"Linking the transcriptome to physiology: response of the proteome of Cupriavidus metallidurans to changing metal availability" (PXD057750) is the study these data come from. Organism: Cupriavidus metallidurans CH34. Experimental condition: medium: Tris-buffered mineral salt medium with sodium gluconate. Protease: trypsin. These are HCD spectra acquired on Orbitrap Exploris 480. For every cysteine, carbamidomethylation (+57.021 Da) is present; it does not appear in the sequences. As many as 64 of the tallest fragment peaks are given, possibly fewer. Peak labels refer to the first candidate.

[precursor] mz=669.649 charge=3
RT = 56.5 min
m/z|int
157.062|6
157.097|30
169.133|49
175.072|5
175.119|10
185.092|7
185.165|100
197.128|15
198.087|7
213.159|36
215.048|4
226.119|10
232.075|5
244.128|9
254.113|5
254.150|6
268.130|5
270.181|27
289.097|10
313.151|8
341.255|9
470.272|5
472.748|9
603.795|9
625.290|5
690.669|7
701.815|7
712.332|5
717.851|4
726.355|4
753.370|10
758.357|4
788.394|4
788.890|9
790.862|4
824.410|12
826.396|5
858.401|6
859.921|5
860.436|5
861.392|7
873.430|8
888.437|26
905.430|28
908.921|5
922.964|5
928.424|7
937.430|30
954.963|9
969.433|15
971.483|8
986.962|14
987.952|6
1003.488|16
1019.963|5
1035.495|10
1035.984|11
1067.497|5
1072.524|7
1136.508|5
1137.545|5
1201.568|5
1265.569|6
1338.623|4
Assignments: 175.119 y1, 232.075 b2, 289.097 b3, 472.748 y9++, 603.795 y11++, 717.851 y13++, 753.370 y14++, 788.394 y8, 788.890 y15++, 824.410 y16++, 859.921 y17++, 888.437 y18++
Rank 1: ACGAAAAIDFDRPAATESGR [high, 99%]
Mods: only the fixed ones | Calculated monoisotopic mass: 2005.9276 Da | Explained intensity: 16% | Bond coverage: 10 of 19 | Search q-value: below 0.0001 | Protein match: 4Fe-4S ferredoxin, iron-sulfur binding protein (Rmet_2764, Q1LJN9) | Location: 257-276 | Organism: Cupriavidus metallidurans | Neutral mass: 2005.925 Da | Residues the ladder does not order: A1-C2, I8-D9, F10-D11, P13-G19